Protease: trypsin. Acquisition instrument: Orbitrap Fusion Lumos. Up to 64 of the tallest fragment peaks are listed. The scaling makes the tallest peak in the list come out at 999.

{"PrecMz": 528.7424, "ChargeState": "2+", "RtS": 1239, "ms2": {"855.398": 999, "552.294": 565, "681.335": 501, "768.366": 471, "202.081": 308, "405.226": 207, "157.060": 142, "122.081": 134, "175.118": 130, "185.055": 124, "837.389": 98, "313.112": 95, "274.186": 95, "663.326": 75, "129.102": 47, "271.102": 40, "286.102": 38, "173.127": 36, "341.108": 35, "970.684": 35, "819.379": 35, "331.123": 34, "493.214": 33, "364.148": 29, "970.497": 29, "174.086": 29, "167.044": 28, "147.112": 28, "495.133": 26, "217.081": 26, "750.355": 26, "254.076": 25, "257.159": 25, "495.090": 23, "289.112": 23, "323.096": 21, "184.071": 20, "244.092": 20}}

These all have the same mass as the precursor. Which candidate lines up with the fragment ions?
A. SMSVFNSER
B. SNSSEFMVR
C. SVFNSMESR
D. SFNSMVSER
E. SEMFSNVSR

Option B: SNSSEFMVR.

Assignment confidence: very high
Peak annotations:
mz,ion
174.09,a_2
175.12,y_1
184.07,b_2-H2O
185.06,b_2-NH3
202.08,b_2
217.08,int. SE
257.16,y_2-NH3
271.10,b_3-H2O
274.19,y_2
289.11,b_3
364.15,int. SEF
405.23,y_3
552.29,y_4
663.33,y_5-H2O
681.34,y_5
750.36,y_6-H2O
768.37,y_6
837.39,y_7-H2O
855.40,y_7